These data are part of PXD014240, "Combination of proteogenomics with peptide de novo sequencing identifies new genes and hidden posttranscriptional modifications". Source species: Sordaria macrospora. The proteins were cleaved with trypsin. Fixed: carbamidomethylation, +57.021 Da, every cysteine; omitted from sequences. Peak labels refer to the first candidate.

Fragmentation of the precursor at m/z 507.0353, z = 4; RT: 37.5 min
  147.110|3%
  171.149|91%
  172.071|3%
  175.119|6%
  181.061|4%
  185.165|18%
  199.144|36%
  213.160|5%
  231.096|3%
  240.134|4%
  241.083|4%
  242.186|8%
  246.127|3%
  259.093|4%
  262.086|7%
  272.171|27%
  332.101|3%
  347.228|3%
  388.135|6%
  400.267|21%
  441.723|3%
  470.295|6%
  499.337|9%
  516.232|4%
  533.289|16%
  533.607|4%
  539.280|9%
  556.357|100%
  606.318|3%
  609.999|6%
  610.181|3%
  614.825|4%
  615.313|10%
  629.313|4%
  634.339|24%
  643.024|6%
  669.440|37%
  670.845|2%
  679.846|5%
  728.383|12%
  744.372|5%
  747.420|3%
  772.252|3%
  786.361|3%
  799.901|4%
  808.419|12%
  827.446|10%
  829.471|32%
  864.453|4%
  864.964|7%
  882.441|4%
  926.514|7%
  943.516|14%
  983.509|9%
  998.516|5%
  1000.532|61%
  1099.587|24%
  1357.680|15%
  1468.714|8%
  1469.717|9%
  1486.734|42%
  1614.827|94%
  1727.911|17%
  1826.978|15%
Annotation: 175.119: y1 +R | 272.171: y2 +P | 400.267: y3 +K | 499.337: y4 +V | 556.357: y5 +G | 669.440: y6 +L | 829.471: y7 +C | 943.516: y8 +N | 1000.532: y9 +G | 614.825: y11²⁺ +EV | 1357.680: y12 +E | 1486.734: y13 +E | 1614.827: y14 +K | 1727.911: y15 +L | 864.453: y15²⁺ | 1826.978: y16 +V | 199.144: b2 +VV | 926.514: b8 | 983.509: y9-NH3 | 606.318: y11-NH3²⁺ | 1468.714: y13-H2O | 1469.717: y13-NH3 | 533.289: b10-NH3²⁺ | 171.149: a2 | 172.071: GN internal | 185.165: VL-CO internal | 213.160: VL internal | 231.096: EE-CO internal | 241.083: EE-H2O internal | 242.186: LK internal | 259.093: EE internal | 332.101: GNC internal | 388.135: EEE internal | 470.295: VLKE internal | 516.232: KEEE internal
Top candidate: VVVLKEEEVGNCLGVKPR
Certainty: 0.99
Modified residues: only the fixed ones
Precursor error: +1.6 ppm
Explained intensity: 80%
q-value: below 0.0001
Protein: Apple domain-containing protein (SMACR_05608, A0A8S8ZKH4)
Order taken from the database: none